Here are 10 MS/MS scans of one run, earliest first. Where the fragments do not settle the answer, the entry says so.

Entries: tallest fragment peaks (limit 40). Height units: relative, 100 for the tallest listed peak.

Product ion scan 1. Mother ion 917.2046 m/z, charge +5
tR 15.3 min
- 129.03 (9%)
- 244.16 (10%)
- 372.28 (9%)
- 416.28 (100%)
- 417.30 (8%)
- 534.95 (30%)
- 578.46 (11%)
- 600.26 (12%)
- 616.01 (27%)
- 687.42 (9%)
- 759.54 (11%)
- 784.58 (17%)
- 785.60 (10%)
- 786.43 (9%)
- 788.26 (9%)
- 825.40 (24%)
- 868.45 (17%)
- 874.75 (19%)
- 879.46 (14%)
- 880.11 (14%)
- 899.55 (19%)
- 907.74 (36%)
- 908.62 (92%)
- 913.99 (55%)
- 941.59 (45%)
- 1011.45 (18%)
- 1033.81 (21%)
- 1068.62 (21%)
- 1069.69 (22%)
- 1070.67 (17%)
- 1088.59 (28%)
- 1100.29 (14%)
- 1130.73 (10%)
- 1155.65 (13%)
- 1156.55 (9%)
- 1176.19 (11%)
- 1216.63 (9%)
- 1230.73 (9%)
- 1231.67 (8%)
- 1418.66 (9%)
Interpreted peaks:
244.16,y2 +PK
372.28,y3 +K
1068.62,y9
534.95,y9++
1155.65,y10 +S
578.46,y10++
600.26,b5
687.42,b6 +S
759.54,b20+++
941.59,b25+++
1100.29,b29+++
129.03,y1-H2O
788.26,a7
1156.55,y10 isotope
Suggested sequence: GEFEHSETREGETQSGTFEHESQSDFQNSQSPVQEQDKPK at M+1
Certainty: outside chance

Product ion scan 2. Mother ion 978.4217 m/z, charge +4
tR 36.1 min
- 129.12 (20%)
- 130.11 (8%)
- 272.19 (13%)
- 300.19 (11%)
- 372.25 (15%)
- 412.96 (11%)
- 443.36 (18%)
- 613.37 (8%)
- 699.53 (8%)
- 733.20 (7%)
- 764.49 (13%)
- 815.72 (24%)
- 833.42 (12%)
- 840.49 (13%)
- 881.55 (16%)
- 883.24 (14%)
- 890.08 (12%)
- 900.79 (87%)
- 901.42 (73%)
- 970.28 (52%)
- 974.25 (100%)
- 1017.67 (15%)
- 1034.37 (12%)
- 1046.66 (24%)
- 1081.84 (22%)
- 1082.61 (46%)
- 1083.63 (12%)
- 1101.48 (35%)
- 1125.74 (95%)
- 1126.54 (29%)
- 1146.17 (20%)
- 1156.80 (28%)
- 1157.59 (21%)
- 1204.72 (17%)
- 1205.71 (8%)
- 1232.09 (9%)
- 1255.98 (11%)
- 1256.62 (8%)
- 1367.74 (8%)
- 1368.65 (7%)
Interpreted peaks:
372.25,y4
443.36,y5 +A
412.96,y8++ +HED
699.53,y13++
1017.67,y19++
1146.17,y21++ +KE
840.49,y23+++ +NL
883.24,y24+++ +E
300.19,b2 +LW
1156.80,b29+++
129.12,y1-H2O
272.19,a2
901.42,y17++ or b23+++
1081.84,y20++ or y10
Suggested sequence: LWESMERSDEENLKEECSSTESTQQEHEDAPGAK at M+1
Certainty: favoured
Could also be: LWESMER[Deamidated]SDEENLKEECSSTESTQQEHEDAPGAK (outside chance)

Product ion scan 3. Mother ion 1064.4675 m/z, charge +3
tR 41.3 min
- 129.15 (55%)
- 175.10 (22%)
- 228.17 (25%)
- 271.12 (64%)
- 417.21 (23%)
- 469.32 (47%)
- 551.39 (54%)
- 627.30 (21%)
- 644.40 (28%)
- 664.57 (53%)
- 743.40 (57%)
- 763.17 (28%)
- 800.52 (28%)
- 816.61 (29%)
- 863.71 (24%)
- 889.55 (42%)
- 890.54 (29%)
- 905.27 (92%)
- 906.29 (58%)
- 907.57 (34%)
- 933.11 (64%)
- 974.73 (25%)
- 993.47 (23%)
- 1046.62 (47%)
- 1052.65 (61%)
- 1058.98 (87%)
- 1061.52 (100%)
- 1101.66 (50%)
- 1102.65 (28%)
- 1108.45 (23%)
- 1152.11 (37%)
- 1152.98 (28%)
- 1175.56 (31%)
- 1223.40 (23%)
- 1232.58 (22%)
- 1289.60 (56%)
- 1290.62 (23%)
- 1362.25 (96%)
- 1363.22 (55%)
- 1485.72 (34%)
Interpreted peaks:
271.12,y2 +HD
743.40,y6
993.47,y8 +SY
1108.45,y9 +D
1223.40,y10 +D
933.11,y16++
1152.11,y20++
1362.25,y24++
228.17,b2 +KV
469.32,b4 +QI
889.55,b8
1101.66,b10 +PD
551.39,b10++
664.57,b12++ +PE
863.71,b16++
974.73,b26+++
890.54,b8 isotope
1102.65,b10 isotope
Suggested sequence: KVQIPVSHPDPEPVSDNEDDSYDEEVHD
Certainty: probable
Precursor mass error: -1.4 ppm; Organism: Mus musculus

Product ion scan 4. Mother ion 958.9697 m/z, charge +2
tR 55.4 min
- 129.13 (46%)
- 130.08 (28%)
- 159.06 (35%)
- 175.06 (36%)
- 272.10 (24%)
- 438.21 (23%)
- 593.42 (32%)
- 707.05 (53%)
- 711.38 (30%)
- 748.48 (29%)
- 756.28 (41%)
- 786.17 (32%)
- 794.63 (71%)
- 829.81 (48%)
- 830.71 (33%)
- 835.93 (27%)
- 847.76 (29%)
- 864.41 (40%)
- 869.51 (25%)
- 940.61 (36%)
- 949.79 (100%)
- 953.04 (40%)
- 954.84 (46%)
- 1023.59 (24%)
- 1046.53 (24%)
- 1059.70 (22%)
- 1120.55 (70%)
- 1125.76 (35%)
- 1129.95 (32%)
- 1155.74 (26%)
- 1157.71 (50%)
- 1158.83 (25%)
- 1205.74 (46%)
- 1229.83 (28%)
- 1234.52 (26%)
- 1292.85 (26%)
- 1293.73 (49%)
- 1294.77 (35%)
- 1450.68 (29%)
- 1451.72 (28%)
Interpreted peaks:
175.06,y1 +R
864.41,y8
1205.74,y11 +PED
1450.68,y14 +GTS
794.63,y15++ +H
829.81,y16++ +A
711.38,b7
835.93,b16++
438.21,a4
949.79,parent-H2O++
1451.72,y14 isotope
Suggested sequence: WAAHGTSPEDFSLTLGAR at M+1
Certainty: probable
Organism: Mus musculus

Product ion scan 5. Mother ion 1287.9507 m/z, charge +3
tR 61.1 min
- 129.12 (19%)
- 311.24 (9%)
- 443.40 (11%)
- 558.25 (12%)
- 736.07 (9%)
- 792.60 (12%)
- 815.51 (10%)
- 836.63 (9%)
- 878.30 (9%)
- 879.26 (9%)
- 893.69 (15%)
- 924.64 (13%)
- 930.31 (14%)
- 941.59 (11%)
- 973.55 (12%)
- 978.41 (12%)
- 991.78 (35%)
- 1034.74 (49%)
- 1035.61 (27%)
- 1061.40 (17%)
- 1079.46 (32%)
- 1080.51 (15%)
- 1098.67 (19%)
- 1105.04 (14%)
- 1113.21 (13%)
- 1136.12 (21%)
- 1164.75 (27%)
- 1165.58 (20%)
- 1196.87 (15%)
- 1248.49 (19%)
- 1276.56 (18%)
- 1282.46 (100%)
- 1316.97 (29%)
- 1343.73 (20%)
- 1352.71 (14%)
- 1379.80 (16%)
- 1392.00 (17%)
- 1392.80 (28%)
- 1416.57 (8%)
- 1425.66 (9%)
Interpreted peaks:
836.63,y7
1282.46,y11
736.07,y13++ +ST
792.60,y14++ +L
1034.74,y19++
1392.00,y27++
443.40,b5
558.25,b6 +D
978.41,b10
1079.46,b11 +T
129.12,y1-H2O
311.24,b3-H2O
1061.40,b11-H2O
1080.51,b11 isotope
Suggested sequence: KEAGGDFGSETPALSSSGDSPVNSLSTTEDTYRVSLAK at M+1
Certainty: favoured
Could also be: KEAGGDFGSETPALSSSGDSPVN[Deamidated]SLSTTEDTYRVSLAK (outside chance)
The extra dalton could be deamidation or an isotope peak.
Organism: Mus musculus

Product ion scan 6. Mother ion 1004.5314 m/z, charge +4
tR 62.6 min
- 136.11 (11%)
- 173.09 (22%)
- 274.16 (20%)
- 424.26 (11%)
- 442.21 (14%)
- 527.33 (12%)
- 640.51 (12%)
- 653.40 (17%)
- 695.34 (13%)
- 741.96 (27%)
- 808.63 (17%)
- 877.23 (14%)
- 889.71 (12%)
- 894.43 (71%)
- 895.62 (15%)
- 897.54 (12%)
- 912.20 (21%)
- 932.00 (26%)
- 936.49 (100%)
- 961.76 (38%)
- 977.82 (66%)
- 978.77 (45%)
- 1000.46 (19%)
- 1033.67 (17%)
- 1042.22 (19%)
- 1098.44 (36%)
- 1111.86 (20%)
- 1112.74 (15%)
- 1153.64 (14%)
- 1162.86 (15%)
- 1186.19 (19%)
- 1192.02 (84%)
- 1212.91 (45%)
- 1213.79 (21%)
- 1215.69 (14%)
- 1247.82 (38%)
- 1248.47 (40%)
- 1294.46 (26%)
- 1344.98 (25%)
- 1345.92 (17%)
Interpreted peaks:
653.40,y5
640.51,y10++
1042.22,y17++
1098.44,y18++ +I
1162.86,y19++ +Q
1212.91,y20++ +T
1294.46,y21++ +Y
1344.98,y22++ +T
897.54,y22+++
1215.69,y32+++
173.09,b2 +TA
274.16,b3 +T
442.21,b5 +PA
1248.47,b24++
424.26,b5-H2O
1153.64,y19-H2O++ or y30-H2O+++
1192.02,b23++ or y31+++
136.11,imm. Y
Suggested sequence: TATPAPSQTLISSATYTQIQPHSLIQQQQQ[Deamidated]IHLQQK
Certainty: outside chance
Could also be: TATPAPSQTLISSATYTQIQPHSLIQQ[Deamidated]QQQIHLQQK (outside chance); TATPAPSQTLISSATYTQIQPHSLIQQQ[Deamidated]QQIHLQQK (outside chance); TATPAPSQTLISSATYTQIQPHSLIQQQQ[Deamidated]QIHLQQK (outside chance)
Too few site-determining ions to place the modification firmly.

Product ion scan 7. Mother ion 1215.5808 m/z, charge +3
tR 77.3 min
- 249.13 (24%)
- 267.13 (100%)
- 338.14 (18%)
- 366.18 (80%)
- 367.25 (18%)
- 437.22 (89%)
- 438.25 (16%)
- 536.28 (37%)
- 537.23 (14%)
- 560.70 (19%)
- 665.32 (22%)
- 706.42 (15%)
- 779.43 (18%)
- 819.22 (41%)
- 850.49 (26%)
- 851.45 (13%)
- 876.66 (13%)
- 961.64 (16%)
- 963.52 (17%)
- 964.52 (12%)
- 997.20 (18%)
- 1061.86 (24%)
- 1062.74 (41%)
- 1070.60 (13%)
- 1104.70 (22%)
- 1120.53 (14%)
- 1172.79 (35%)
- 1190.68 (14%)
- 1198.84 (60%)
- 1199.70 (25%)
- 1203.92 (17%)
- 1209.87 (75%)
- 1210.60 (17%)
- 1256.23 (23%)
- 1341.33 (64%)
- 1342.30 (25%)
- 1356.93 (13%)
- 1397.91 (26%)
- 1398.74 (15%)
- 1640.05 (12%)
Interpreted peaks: nothing assigned
Suggested sequence: none found

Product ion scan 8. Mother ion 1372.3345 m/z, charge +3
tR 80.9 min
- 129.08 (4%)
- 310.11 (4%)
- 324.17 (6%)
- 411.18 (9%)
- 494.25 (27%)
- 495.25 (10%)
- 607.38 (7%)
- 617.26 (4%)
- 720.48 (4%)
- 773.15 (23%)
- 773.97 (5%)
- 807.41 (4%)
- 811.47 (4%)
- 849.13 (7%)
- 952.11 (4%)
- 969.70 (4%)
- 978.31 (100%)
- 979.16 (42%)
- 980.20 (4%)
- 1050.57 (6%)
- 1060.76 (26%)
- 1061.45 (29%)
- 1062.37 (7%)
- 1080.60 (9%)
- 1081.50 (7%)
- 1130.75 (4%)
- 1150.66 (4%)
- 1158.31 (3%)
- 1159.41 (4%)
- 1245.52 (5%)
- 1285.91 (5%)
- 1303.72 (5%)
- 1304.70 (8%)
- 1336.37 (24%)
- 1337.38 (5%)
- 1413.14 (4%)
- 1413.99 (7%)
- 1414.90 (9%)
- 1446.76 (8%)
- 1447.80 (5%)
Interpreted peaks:
310.11,y2 +YK
494.25,y4 +PS
607.38,y5 +L
720.48,y6 +L
807.41,y7 +S
1150.66,y11
773.15,y15++
978.31,y19++
811.47,b8
1130.75,b11 +CDT
952.11,b18++
1080.60,b20++ +QE
129.08,y1-H2O
1061.45,y10-H2O
495.25,y4 isotope
1062.37,y10-H2O isotope
Suggested sequence: SKGPLSQLCDTNEAVEETQEPPESPPLSASNASLLPSYK at M+1
Certainty: probable
Organism: Mus musculus

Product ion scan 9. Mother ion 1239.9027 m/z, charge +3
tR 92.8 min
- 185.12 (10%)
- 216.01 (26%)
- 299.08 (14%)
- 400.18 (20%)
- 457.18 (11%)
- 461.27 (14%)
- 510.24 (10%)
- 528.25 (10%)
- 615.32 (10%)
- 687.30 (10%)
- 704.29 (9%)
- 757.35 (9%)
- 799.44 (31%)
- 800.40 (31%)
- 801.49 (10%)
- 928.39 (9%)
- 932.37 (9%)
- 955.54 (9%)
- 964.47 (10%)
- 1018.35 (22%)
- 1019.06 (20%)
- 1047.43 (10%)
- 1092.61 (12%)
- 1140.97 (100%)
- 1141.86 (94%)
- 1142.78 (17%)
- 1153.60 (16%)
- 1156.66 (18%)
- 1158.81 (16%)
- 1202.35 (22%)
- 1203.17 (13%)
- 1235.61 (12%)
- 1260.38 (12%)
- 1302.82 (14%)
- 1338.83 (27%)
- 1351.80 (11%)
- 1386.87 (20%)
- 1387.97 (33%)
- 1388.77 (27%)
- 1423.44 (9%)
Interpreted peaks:
461.27,y4
1158.81,y22++
1351.80,y26++
216.01,b2 +NT
704.29,b8
1302.82,y26-H3PO4++
1387.97,y28-H3PO4++
1423.44,y29-H3PO4++
299.08,b3-H2O
400.18,b4-H2O
457.18,b5-H2O
528.25,b6-H2O
615.32,b7-H2O
757.35,b9-H2O
928.39,b11-NH3
687.30,b8-NH3 or y6-H2O
932.37,y9-H2O or y18-H3PO4++
Suggested sequence: NTTTGASAAAVASLVSGPLSHSASFSS[Phospho]PMGSTEDLNSK
Certainty: outside chance
Could also be: NTTTGASAAAVASLVSGPLSHSASFSSPMGS[Phospho]TEDLNSK (outside chance); NTTTGASAAAVASLVSGPLSHSASFSSPMGSTEDLNS[Phospho]K (outside chance); NTTTGASAAAVASLVSGPLSHSASFSSPMGST[Phospho]EDLNSK (outside chance)
Too few site-determining ions to place the modification firmly.

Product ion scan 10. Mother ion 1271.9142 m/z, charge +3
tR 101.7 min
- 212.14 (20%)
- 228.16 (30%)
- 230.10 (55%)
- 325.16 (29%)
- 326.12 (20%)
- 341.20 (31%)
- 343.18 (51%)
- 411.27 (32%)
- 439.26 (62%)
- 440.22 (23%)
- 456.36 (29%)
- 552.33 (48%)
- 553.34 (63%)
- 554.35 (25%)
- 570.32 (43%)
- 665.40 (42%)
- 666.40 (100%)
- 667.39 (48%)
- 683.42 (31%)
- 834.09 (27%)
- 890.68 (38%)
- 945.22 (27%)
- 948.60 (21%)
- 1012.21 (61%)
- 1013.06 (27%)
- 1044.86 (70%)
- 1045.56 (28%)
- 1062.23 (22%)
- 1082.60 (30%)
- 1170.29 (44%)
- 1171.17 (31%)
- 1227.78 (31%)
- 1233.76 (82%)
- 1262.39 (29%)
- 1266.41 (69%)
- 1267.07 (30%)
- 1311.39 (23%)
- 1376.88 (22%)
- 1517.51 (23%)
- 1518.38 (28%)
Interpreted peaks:
834.09,y14++
890.68,y15++ +I
1062.23,y18++ +VED
1170.29,y20++ +SE
1227.78,y21++ +D
1311.39,y22++ +S[Phospho]
1044.86,y27+++
1082.60,y28+++ +I
230.10,b2 +QT
343.18,b3 +L
456.36,b4 +I
570.32,b5 +N
683.42,b6 +I
1262.39,y22-H3PO4++
1376.88,y24-H3PO4++
212.14,b2-H2O
325.16,b3-H2O
439.26,b4-NH3
552.33,b5-H2O
665.40,b6-H2O
666.40,b6-NH3
1012.21,y26+++ or y17++
440.22,b4-NH3 isotope
667.39,b6-NH3 isotope
Suggested sequence: QTLINIPALNDS[Phospho]DSEVEDISEIESNRSFSPEER
Certainty: favoured
Could also be: QTLINIPALNDSDS[Phospho]EVEDISEIESNRSFSPEER (outside chance)
Too few site-determining ions to place the modification firmly.
Organism: Mus musculus

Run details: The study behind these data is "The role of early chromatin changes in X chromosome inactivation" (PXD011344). Sample species: Mus musculus. The study examines the order of chromatin and transcription changes during X chromosome loss of activity, induced by doxycycline-driven Xist expression in female mouse embryonic stem cells. To find HDAC3 interaction partners, anti-FLAG immunoprecipitations from endogenously 3xFLAG-tagged HDAC3 cells were compared with untagged parental cells by label-free mass spectrometry, in five replicates each. Recorded for this sample: strain: TX1072 female embryonic stem cell line or derived clone; material: embryonic stem cell nuclear extract; extract: anti-FLAG immunoprecipitation, on-bead digest. Protein digestion was performed with trypsin. Instrument = Orbitrap Fusion; fragmentation = HCD. MS2 resolution: low (0.5 m/z tolerance).